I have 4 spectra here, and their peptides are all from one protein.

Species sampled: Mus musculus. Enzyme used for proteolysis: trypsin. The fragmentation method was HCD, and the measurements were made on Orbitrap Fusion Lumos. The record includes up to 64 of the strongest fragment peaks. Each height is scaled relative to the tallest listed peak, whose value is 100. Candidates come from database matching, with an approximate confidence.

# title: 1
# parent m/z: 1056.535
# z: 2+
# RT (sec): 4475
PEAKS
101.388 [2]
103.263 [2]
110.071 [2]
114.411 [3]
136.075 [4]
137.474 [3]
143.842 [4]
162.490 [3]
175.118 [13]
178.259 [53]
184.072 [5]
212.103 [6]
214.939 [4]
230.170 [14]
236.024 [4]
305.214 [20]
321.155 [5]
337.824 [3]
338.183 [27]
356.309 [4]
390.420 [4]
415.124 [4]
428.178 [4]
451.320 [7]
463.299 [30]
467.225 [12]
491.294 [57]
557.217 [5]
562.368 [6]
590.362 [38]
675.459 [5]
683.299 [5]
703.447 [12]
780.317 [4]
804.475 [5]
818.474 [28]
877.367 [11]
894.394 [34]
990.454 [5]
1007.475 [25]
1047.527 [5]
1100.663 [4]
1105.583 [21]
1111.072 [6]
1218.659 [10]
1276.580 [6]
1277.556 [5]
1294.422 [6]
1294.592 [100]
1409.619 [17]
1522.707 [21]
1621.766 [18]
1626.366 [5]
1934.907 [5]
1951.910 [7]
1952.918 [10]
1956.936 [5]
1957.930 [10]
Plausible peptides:
  (+304.21)-WVLN(+0.98)GTELPNSEEYR | confident
Explained peaks: y_1 at 175.118, y_2 at 338.183, y_3 at 467.225, y_5 at 683.299, y_7 at 894.394, y_8 at 1007.475, y_11 at 1294.592, y_12 at 1409.619, y_13 at 1522.707, y_14 at 1621.766, b_1 at 491.294, b_2 at 590.362, b_3 at 703.447, b_4 at 818.474, b_7 at 1105.583, b_8 at 1218.659, y_2-NH3 at 321.155, y_6-NH3 at 780.317, y_7-NH3 at 877.367, y_8-NH3 at 990.454, y_11-H2O at 1276.580, y_11-NH3 at 1277.556, a_1 at 463.299, a_2 at 562.368, prec-H2O^2 at 1047.527, internal PN at 212.103, internal PNSE at 428.178, internal PNSEE at 557.217, imm(Y) at 136.075, whole tag at 305.214

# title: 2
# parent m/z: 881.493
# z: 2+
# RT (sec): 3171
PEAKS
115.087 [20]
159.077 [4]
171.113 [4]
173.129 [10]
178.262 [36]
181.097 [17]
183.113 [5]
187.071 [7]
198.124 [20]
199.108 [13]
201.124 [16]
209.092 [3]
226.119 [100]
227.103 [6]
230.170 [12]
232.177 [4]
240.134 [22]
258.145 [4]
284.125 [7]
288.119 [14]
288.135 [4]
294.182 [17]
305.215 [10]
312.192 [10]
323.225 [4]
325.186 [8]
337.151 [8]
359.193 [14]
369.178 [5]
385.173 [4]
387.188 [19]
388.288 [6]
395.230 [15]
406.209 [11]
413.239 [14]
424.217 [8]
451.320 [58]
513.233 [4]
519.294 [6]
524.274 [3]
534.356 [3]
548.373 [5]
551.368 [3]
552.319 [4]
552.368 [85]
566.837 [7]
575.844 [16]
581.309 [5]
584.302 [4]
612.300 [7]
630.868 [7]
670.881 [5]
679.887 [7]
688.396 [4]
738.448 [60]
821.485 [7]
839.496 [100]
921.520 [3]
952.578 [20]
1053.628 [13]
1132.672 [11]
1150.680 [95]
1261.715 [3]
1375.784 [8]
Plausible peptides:
  VTGEPQPTITWTK(+304.21) | confident
Explained peaks: y_1 at 451.320, y_2 at 552.368, y_3 at 738.448, y_4 at 839.496, y_5 at 952.578, y_6 at 1053.628, y_7 at 1150.680, y_7^2 at 575.844, y_9 at 1375.784, y_9^2 at 688.396, b_2 at 201.124, b_3 at 258.145, b_4 at 387.188, b_6 at 612.300, y_2-H2O at 534.356, y_4-H2O at 821.485, y_7-H2O at 1132.672, y_7-H2O^2 at 566.837, y_8-NH3 at 1261.715, y_8-H2O^2 at 630.868, y_9-NH3^2 at 679.887, b_2-H2O at 183.113, b_3-H2O at 240.134, b_4-H2O at 369.178, a_2 at 173.129, a_4 at 359.193, a_6 at 584.302, internal TG at 159.077, internal PT-CO at 171.113, internal PT-H2O at 181.097, internal GE at 187.071, internal PQ-CO at 198.124, internal PT at 199.108, internal EP-H2O at 209.092, internal PQ at 226.119, internal EP at 227.103, internal GEP at 284.125, internal TGE at 288.119, internal TW at 288.135, internal PTI-H2O at 294.182, internal PTI at 312.192, internal TGEP at 385.173, internal PTIT at 413.239, internal PQPT at 424.217, whole tag at 305.215

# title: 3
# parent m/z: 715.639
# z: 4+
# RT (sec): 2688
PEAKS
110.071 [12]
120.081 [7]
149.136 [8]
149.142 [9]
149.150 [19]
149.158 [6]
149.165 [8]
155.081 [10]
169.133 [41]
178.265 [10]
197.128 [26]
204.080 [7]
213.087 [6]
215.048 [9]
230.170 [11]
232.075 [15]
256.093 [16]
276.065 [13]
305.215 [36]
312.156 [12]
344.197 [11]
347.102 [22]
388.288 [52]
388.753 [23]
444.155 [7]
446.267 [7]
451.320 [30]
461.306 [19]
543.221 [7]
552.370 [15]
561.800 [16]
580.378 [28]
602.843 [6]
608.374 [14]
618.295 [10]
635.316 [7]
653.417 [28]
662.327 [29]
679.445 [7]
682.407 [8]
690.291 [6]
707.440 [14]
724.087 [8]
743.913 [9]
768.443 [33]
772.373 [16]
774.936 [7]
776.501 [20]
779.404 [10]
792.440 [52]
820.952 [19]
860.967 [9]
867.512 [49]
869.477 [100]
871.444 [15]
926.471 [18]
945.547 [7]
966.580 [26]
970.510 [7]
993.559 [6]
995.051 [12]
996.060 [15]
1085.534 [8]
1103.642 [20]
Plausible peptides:
  AC(+57.02)DPVFK(+304.21)PGPPTNAHVVDTTK(+304.21) | confident
Explained peaks: y_1 at 451.320, y_2 at 552.370, y_3 at 653.417, y_4 at 768.443, y_5 at 867.512, y_6 at 966.580, y_7 at 1103.642, y_11^2 at 743.913, y_12^2 at 792.440, y_13^2 at 820.952, y_14^2 at 869.477, y_15^3 at 724.087, b_2 at 232.075, b_3 at 347.102, b_4 at 444.155, b_5 at 543.221, b_6 at 690.291, b_7^2 at 561.800, y_14-NH3^2 at 860.967, a_2 at 204.080, internal PG at 155.081, internal PV-CO at 169.133, internal PV at 197.128, internal DP at 213.087, internal C(+57.02)D at 276.065, internal DPV at 312.156, internal PVF at 344.197, internal FK(+304.21) at 580.378, internal PPTNAH at 618.295, internal VFK(+304.21) at 679.445, internal PVFK(+304.21) at 776.501, imm(H) at 110.071, imm(F) at 120.081, whole tag at 305.215

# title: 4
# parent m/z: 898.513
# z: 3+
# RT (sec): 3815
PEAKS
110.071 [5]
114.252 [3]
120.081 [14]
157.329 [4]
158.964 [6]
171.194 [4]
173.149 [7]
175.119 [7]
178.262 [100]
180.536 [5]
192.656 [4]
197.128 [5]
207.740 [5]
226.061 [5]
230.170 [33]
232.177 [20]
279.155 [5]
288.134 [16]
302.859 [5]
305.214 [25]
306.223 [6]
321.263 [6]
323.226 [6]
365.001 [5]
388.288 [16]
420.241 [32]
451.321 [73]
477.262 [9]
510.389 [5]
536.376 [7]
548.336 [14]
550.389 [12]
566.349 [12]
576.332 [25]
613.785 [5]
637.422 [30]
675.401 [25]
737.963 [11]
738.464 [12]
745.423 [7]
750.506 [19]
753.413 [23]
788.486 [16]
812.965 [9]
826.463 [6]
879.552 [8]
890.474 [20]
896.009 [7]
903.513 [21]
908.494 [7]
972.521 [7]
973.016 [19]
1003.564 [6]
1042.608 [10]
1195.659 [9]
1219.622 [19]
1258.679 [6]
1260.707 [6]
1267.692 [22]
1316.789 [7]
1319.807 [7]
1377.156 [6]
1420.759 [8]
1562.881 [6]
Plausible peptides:
  (+304.21)-N(+0.98)GVVLDSNDK(+304.21)YEISVK(+304.21) | confident
Explained peaks: y_1 at 451.321, y_2 at 550.389, y_3 at 637.422, y_4 at 750.506, y_5 at 879.552, y_6 at 1042.608, y_7^2 at 737.963, y_10^2 at 896.009, b_1 at 420.241, b_2 at 477.262, b_3 at 576.332, b_4 at 675.401, b_5 at 788.486, b_6 at 903.513, b_9 at 1219.622, b_10^2 at 826.463, b_12^2 at 972.521, a_3 at 548.336, whole tag at 305.214, y_7^2 13C at 738.464

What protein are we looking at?
Titin (Ttn, A2ASS6).